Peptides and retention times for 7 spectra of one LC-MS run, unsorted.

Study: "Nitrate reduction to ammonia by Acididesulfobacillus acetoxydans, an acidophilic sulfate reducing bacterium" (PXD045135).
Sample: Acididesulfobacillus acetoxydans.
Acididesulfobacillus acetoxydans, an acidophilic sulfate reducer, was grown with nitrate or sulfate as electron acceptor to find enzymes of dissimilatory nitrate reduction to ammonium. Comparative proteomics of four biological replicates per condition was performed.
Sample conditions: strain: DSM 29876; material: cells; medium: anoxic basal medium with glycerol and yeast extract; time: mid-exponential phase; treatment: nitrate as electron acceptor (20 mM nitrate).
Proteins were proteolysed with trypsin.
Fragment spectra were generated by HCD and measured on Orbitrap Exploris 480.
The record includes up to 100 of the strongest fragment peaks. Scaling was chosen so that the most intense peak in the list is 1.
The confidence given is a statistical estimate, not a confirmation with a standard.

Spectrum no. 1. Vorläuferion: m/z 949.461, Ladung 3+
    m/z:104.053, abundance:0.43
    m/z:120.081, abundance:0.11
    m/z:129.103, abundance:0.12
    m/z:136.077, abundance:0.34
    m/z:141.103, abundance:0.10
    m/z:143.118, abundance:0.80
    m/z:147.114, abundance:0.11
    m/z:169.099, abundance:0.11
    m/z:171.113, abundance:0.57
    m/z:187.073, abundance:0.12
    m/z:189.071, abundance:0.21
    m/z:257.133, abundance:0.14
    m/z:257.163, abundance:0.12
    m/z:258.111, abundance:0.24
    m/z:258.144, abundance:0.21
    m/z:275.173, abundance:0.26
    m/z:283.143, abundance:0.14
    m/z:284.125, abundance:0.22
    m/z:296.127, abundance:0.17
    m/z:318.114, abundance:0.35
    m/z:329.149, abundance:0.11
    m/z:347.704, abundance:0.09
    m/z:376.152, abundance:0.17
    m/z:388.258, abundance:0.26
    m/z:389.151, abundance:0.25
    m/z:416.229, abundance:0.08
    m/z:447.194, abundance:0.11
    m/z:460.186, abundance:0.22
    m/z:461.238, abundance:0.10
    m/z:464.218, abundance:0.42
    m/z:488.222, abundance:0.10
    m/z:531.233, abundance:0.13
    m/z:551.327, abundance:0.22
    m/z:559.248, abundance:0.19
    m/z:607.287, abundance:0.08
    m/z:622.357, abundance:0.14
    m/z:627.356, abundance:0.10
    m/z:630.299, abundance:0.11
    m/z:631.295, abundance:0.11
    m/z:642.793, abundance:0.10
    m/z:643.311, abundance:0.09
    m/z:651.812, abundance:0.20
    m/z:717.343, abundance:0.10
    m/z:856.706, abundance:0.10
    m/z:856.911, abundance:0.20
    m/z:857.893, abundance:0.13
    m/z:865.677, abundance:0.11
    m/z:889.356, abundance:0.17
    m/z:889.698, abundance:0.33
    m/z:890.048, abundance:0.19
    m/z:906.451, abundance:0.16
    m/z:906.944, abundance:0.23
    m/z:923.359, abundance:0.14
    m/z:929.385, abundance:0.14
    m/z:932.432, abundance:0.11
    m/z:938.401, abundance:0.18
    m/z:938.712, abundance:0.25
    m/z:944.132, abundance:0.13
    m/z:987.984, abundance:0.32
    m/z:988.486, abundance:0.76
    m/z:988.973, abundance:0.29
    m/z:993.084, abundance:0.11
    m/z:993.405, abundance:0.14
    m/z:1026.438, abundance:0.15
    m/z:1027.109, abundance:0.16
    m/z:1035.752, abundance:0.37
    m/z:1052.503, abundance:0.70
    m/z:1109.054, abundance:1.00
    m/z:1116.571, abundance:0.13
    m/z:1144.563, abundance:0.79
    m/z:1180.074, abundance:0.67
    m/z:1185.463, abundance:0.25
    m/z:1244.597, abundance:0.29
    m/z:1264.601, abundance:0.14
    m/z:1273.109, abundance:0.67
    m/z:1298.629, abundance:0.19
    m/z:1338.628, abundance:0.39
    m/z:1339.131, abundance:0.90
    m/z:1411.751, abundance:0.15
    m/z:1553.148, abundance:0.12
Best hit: AVMGEAALEYVRPNMGGEDFSAYLQK
Estimated probability: 0.99
Could also be: none
Ions assigned: 104.053 -> imm(M), 120.081 -> imm(F), 129.103 -> y1-H2O, 136.077 -> imm(Y), 143.118 -> a2, 147.114 -> y1, 171.113 -> b2, 187.073 -> GE internal, 189.071 -> MG internal, 257.163 -> y2-H2O, 258.111 -> GEA internal, 258.144 -> y2-NH3, 275.173 -> y2, 318.114 -> MGE internal, 329.149 -> GEAA internal, 388.258 -> y3, 389.151 -> MGEA internal, 488.222 -> b5, 551.327 -> y4, 559.248 -> b6, 622.357 -> y5, 630.299 -> b7, 856.911 -> y15++, 906.451 -> y16++, 906.944 -> y16++ isotope, 987.984 -> y17++, 1052.503 -> y18++, 1109.054 -> y19++, 1144.563 -> y20++, 1180.074 -> y21++, 1244.597 -> y22++, 1264.601 -> y23-NH3++, 1273.109 -> y23++, 1338.628 -> y24++, 1339.131 -> y24++ isotope
RT: 35.7 min

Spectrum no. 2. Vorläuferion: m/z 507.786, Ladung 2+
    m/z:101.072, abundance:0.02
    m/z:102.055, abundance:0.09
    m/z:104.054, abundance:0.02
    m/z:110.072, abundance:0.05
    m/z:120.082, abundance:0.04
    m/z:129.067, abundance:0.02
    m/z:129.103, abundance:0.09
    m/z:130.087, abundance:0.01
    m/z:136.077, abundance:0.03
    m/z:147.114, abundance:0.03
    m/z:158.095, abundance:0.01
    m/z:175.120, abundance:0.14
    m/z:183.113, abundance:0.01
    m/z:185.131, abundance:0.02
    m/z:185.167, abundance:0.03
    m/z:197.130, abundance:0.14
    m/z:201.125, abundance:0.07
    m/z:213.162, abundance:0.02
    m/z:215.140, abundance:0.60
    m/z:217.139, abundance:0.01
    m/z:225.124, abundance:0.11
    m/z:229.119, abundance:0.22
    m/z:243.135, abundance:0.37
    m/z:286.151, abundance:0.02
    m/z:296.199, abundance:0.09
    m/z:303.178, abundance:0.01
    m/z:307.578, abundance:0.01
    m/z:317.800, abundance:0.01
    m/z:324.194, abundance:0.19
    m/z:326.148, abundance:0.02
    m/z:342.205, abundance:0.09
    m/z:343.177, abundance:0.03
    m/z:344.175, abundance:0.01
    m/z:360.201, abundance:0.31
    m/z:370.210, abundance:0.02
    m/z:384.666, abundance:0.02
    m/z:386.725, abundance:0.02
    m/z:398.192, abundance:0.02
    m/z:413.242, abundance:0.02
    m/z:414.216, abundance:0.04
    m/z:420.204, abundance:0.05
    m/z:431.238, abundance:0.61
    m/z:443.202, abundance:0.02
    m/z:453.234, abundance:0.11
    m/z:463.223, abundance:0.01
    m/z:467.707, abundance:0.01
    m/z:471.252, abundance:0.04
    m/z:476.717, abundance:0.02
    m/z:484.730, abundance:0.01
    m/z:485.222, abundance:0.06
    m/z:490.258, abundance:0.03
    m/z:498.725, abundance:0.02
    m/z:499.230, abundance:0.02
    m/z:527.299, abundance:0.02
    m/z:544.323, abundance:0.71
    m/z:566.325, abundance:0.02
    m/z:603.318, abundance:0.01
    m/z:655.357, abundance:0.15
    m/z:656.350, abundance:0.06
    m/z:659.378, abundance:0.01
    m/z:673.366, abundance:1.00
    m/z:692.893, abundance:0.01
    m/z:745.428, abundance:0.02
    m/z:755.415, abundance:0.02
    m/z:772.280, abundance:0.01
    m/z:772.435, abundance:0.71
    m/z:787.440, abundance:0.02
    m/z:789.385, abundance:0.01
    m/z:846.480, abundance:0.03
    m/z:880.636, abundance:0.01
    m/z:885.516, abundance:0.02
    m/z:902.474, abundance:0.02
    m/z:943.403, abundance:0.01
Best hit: ELVELAGQR
Estimated probability: 0.99
Could also be: none
Ions assigned: 101.072 -> imm(Q), 102.055 -> a1, 129.067 -> AG internal, 158.095 -> y1-NH3, 175.120 -> y1, 185.131 -> LA internal, 185.167 -> LV-CO internal, 201.125 -> VE-CO internal, 213.162 -> LV internal, 215.140 -> a2, 225.124 -> b2-H2O, 229.119 -> VE internal, 243.135 -> b2, 286.151 -> y2-NH3, 303.178 -> y2, 324.194 -> b3-H2O, 342.205 -> b3, 343.177 -> y3-NH3, 360.201 -> y3, 370.210 -> LAGQ internal, 386.725 -> y7++, 413.242 -> VELA internal, 414.216 -> y4-NH3, 431.238 -> y4, 453.234 -> b4-H2O, 471.252 -> b4, 527.299 -> y5-NH3, 544.323 -> y5, 566.325 -> b5-H2O, 673.366 -> y6, 755.415 -> y7-NH3, 772.435 -> y7, 885.516 -> y8
RT: 17.1 min

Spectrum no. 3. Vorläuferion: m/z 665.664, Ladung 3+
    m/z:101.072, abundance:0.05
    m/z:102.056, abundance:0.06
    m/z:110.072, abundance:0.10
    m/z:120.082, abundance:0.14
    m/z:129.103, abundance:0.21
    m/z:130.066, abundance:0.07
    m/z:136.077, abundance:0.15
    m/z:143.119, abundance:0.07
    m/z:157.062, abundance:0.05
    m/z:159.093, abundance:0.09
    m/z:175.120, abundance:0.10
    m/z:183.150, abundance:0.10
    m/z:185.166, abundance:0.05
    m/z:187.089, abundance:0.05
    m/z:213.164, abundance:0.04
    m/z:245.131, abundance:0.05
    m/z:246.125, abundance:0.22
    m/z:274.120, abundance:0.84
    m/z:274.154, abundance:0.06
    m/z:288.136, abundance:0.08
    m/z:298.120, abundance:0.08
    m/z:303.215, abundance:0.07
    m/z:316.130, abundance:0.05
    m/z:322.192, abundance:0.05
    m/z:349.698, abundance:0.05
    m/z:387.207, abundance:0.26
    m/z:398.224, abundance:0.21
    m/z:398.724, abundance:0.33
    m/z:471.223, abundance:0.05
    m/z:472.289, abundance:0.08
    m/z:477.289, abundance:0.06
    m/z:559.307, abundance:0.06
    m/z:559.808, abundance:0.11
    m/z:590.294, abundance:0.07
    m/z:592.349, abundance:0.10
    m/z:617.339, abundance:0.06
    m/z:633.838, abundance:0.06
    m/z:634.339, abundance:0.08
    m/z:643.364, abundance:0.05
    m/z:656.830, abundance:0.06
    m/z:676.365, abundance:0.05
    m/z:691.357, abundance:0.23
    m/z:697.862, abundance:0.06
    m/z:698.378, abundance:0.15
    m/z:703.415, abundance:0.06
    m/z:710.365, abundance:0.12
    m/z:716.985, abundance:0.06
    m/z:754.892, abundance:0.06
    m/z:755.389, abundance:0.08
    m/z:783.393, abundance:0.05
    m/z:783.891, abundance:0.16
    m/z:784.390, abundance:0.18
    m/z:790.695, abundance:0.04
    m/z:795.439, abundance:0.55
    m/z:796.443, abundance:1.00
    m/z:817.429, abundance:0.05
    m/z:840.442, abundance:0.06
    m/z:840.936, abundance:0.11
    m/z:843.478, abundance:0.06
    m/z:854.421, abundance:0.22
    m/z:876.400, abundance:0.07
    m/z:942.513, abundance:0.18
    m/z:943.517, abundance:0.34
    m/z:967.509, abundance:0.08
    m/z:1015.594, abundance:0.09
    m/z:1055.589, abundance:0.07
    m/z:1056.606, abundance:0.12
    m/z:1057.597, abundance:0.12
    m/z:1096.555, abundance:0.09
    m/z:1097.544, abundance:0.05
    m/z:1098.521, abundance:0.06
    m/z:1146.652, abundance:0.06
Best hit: EWLGDQGLEIYGAMEKR
Estimated probability: 0.99
Could also be: none
Ions assigned: 101.072 -> imm(Q), 102.056 -> a1, 136.077 -> imm(Y), 159.093 -> imm(W), 175.120 -> y1, 288.136 -> a2, 298.120 -> b2-H2O, 303.215 -> y2, 316.130 -> b2, 633.838 -> y11++, 634.339 -> y5, 691.357 -> y6, 697.862 -> y12++, 783.891 -> y14++, 784.390 -> y14++ isotope, 840.442 -> y15++, 854.421 -> y7, 967.509 -> y8, 1096.555 -> y9
Probably co-isolated: SWIFPPEPSLR/2 at m/z 664.86, with 274.120 -> b2, 387.207 -> b3, 472.289 -> y4, 795.439 -> y7, 942.513 -> y8, 1055.589 -> y9
RT: 33.6 min

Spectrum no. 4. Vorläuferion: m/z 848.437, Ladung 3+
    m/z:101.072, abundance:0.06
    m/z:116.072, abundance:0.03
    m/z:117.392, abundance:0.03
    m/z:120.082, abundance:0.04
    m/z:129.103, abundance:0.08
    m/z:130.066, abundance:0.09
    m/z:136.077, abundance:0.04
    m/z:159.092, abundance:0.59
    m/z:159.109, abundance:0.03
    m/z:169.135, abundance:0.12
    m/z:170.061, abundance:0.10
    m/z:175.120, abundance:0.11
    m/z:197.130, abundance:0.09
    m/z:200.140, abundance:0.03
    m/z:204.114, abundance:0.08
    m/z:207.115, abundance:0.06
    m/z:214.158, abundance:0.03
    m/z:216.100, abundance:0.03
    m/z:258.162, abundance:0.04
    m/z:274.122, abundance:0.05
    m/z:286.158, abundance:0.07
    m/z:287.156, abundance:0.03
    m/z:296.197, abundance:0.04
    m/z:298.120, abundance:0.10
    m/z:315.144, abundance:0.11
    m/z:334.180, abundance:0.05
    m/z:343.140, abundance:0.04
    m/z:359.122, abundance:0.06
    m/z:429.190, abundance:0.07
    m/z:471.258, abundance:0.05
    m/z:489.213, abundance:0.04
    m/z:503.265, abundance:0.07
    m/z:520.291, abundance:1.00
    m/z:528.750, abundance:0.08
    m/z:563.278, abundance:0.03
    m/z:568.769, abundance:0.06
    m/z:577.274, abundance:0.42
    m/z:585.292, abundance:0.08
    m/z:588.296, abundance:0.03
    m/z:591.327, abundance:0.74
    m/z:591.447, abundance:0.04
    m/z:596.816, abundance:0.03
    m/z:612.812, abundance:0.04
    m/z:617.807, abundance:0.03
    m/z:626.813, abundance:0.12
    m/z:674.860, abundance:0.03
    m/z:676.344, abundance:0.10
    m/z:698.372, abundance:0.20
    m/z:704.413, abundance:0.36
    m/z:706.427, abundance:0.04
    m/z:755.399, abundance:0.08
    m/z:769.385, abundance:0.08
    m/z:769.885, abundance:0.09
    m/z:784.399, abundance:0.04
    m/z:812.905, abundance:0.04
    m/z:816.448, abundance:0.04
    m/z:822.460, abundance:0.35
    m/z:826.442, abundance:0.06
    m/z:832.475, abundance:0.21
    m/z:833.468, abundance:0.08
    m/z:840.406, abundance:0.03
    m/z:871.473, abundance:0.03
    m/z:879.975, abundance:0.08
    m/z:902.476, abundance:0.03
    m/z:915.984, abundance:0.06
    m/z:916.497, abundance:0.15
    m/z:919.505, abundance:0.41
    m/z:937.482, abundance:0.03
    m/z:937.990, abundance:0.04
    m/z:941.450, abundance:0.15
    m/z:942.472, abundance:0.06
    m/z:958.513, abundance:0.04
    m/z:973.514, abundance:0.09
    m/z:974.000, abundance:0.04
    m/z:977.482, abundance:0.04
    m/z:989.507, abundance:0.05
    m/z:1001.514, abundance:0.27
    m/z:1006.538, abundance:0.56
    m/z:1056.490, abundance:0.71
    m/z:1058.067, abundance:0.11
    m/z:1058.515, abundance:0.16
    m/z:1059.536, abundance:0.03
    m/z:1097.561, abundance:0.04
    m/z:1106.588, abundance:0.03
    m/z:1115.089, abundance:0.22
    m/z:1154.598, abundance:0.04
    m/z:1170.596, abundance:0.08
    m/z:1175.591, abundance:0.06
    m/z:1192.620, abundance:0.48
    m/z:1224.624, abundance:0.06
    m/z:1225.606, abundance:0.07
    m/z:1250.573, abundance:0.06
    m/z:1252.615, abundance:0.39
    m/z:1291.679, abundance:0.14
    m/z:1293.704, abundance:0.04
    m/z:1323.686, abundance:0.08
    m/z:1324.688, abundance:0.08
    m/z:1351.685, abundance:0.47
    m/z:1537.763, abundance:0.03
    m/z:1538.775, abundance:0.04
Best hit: RWQNIGADDPVVWSSQIAPFTR
Estimated probability: 0.99
Could also be: none
Ions assigned: 101.072 -> imm(Q), 120.082 -> imm(F), 159.092 -> imm(W), 169.135 -> PV-CO internal, 175.120 -> y1, 197.130 -> PV internal, 216.100 -> SQ internal, 258.162 -> VW-CO internal, 274.122 -> WS internal, 286.158 -> VW internal, 296.197 -> PVV internal, 315.144 -> WQ internal, 359.122 -> GADD internal, 429.190 -> WQN internal, 489.213 -> WSSQ internal, 503.265 -> y4-NH3, 520.291 -> y4, 528.750 -> b9++, 577.274 -> b10++, 585.292 -> b4, 588.296 -> y10-NH3++, 591.327 -> y5, 596.816 -> y10++, 617.807 -> b11-H2O++, 626.813 -> b11++, 676.344 -> b12++, 698.372 -> b5, 704.413 -> y6, 755.399 -> b6, 769.385 -> b13++, 769.885 -> b13++ isotope, 812.905 -> b14++, 826.442 -> b7, 832.475 -> y7, 902.476 -> y8-NH3, 919.505 -> y8, 989.507 -> y9-NH3, 1006.538 -> y9, 1056.490 -> b9, 1175.591 -> y10-NH3, 1192.620 -> y10, 1224.624 -> a11, 1252.615 -> b11, 1291.679 -> y11, 1323.686 -> a12, 1324.688 -> a12 isotope, 1351.685 -> b12, 1537.763 -> b13, 1538.775 -> b13 isotope
RT: 35.3 min

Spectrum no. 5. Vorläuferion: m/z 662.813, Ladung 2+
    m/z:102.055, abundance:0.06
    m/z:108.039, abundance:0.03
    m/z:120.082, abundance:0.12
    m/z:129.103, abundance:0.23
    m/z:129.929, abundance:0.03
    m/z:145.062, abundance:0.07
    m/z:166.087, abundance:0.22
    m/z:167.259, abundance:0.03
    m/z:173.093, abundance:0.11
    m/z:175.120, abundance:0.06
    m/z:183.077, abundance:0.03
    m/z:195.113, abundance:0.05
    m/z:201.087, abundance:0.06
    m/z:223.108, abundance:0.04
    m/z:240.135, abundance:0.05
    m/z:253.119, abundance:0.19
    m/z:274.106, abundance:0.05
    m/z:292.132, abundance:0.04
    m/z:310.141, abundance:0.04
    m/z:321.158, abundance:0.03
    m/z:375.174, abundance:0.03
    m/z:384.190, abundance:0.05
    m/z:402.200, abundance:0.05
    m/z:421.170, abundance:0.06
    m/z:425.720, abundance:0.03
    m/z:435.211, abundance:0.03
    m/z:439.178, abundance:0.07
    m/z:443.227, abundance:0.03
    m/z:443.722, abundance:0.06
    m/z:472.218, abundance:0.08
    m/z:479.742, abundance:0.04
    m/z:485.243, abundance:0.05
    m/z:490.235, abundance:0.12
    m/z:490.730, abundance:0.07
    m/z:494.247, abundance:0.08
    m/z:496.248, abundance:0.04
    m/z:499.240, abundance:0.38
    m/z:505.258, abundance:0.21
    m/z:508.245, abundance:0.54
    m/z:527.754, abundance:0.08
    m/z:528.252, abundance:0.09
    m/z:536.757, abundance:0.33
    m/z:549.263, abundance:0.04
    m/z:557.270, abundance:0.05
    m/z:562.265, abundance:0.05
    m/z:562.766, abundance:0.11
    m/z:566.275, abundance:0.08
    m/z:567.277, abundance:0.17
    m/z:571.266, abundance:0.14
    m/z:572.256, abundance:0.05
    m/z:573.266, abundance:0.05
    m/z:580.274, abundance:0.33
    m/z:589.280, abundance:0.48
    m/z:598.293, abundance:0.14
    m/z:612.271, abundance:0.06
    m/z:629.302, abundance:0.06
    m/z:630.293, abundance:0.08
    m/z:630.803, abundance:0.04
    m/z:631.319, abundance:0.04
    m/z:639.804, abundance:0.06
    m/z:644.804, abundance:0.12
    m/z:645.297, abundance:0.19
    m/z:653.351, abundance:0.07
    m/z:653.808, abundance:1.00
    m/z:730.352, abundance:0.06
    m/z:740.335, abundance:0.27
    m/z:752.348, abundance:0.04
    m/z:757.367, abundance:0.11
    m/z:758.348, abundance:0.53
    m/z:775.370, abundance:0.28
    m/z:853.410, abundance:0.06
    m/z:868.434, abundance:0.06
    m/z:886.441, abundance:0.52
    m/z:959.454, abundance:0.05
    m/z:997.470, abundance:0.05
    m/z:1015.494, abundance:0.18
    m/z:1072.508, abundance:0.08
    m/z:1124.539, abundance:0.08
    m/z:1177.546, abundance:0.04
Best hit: EADRTGQKEGSF
Estimated probability: 0.99
Could also be: none
Ions assigned: 102.055 -> a1, 120.082 -> imm(F), 145.062 -> GS internal, 166.087 -> y1, 173.093 -> a2, 183.077 -> b2-H2O, 201.087 -> b2, 253.119 -> y2, 274.106 -> EGS internal, 292.132 -> y3-H2O, 310.141 -> y3, 402.200 -> KEGS internal, 421.170 -> y4-H2O, 435.211 -> b8-NH3++, 439.178 -> y4, 443.227 -> GQKE internal, 443.722 -> b8++, 472.218 -> b4, 496.248 -> y9-H2O++, 499.240 -> b9-H2O++, 505.258 -> y9++, 508.245 -> b9++, 527.754 -> b10-H2O++, 528.252 -> b10-H2O++ isotope, 536.757 -> b10++, 549.263 -> y5-H2O, 562.766 -> y10++, 567.277 -> y5, 571.266 -> b11-H2O++, 573.266 -> b5, 580.274 -> b11++, 589.280 -> y11-H2O++, 598.293 -> y11++, 612.271 -> b6-H2O, 630.293 -> b6, 653.808 -> parent-H2O++, 730.352 -> a7, 740.335 -> b7-H2O, 758.348 -> b7, 853.410 -> y8, 868.434 -> b8-H2O, 886.441 -> b8, 997.470 -> b9-H2O, 1015.494 -> b9, 1072.508 -> b10, 1124.539 -> y10
RT: 6.6 min

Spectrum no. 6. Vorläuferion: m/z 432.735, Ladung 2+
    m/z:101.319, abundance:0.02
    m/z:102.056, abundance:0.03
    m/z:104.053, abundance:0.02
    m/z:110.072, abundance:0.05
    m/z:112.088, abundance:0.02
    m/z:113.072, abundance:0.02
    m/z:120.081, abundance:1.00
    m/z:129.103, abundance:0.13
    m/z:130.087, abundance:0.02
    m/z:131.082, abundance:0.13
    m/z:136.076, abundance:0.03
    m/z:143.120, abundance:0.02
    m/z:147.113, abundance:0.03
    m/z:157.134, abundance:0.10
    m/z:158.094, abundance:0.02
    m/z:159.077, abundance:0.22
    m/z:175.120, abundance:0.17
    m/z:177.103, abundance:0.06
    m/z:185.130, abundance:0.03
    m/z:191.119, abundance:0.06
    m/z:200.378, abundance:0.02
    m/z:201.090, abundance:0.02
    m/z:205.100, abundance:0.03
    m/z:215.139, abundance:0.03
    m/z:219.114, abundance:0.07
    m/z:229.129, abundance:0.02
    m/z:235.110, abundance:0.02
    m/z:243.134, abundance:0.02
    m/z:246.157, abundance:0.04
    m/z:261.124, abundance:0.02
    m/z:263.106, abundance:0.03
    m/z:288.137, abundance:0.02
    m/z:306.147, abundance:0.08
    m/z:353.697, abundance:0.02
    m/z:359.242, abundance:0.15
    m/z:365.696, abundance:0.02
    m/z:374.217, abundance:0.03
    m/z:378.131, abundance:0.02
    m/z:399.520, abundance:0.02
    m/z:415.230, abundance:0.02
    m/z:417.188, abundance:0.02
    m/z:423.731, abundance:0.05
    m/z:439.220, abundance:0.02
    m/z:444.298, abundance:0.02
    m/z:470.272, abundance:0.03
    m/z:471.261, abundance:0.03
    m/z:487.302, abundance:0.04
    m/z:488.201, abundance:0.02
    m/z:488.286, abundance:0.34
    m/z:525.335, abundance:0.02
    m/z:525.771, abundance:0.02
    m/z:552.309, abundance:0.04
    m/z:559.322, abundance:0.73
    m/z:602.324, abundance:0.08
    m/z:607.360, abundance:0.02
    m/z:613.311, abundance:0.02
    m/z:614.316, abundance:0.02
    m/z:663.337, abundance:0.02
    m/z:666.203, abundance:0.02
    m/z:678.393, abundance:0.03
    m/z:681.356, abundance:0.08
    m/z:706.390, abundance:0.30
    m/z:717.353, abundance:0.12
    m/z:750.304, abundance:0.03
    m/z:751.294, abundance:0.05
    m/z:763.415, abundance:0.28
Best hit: TGFAEIAR
Estimated probability: 0.99
Could also be: none
Ions assigned: 102.056 -> imm(E), 112.088 -> imm(R-NH3), 120.081 -> imm(F), 131.082 -> a2, 157.134 -> IA-CO internal, 158.094 -> y1-NH3, 159.077 -> b2, 175.120 -> y1, 177.103 -> GF-CO internal, 185.130 -> IA internal, 191.119 -> FA-CO internal, 201.090 -> AE internal, 205.100 -> GF internal, 215.139 -> EI-CO internal, 219.114 -> FA internal, 229.129 -> y2-NH3, 243.134 -> EI internal, 246.157 -> y2, 288.137 -> b3-H2O, 306.147 -> b3, 353.697 -> y6++, 359.242 -> y3, 423.731 -> parent-H2O++, 470.272 -> y4-H2O, 471.261 -> y4-NH3, 488.286 -> y4, 559.322 -> y5, 706.390 -> y6, 763.415 -> y7
RT: 16.2 min

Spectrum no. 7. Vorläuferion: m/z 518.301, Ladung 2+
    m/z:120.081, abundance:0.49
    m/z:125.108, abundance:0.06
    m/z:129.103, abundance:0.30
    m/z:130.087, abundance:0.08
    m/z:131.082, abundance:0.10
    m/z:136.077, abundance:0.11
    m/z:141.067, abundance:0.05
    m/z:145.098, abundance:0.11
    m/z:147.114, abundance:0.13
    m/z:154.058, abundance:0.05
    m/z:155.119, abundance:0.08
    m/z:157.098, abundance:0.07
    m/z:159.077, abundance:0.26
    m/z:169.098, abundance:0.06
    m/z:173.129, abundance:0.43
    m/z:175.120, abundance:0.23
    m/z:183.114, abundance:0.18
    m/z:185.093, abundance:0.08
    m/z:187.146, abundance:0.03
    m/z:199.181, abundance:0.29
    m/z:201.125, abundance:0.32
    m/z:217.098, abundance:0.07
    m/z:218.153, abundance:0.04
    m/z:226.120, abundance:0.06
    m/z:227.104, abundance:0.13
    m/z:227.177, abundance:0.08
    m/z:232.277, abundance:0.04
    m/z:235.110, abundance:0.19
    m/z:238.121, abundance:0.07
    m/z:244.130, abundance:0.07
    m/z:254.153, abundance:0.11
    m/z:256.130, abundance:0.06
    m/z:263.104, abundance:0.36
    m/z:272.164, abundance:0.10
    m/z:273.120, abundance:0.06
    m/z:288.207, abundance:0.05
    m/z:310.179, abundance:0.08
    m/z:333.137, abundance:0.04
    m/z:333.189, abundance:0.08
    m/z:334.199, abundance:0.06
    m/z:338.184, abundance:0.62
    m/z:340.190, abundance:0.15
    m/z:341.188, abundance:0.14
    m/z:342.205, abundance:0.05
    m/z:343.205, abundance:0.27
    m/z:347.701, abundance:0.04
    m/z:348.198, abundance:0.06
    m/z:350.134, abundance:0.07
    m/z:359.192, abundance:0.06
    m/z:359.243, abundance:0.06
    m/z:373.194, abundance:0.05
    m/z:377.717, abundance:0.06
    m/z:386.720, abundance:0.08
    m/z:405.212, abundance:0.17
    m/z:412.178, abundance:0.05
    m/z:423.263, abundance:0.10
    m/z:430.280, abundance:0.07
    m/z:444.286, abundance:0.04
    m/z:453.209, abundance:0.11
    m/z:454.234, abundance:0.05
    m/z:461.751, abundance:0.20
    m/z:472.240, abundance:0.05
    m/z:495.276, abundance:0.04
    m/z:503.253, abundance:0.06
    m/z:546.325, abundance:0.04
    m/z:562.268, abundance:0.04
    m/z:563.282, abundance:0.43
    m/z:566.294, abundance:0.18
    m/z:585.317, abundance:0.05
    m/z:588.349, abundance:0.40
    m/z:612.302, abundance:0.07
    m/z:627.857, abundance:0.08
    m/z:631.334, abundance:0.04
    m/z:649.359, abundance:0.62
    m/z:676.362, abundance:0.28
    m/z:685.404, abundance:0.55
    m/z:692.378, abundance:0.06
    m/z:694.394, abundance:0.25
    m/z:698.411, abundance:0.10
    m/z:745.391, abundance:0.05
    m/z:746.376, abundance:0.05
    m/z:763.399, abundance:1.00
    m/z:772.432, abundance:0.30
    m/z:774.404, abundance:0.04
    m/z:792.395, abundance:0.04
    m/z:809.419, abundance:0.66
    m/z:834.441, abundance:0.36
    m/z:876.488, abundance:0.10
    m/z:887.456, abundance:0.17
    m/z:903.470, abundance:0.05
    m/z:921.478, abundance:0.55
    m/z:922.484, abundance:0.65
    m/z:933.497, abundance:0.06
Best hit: ILDKLDYR
Estimated probability: 0.99
Could also be: none
Ions assigned: 136.077 -> imm(Y), 175.120 -> y1, 199.181 -> a2, 227.177 -> b2, 338.184 -> y2, 342.205 -> b3, 347.701 -> y5++, 405.212 -> y6++, 453.209 -> y3, 461.751 -> y7++, 472.240 -> DKLD internal, 566.294 -> y4, 694.394 -> y5, 698.411 -> b6, 792.395 -> y6-NH3, 809.419 -> y6
Probably co-isolated: FDSPASAAIR/2 at m/z 517.77, with 263.104 -> b2, 350.134 -> b3, 359.243 -> y3, 430.280 -> y4, 588.349 -> y6, 685.404 -> y7, 772.432 -> y8, 887.456 -> y9
RT: 15.6 min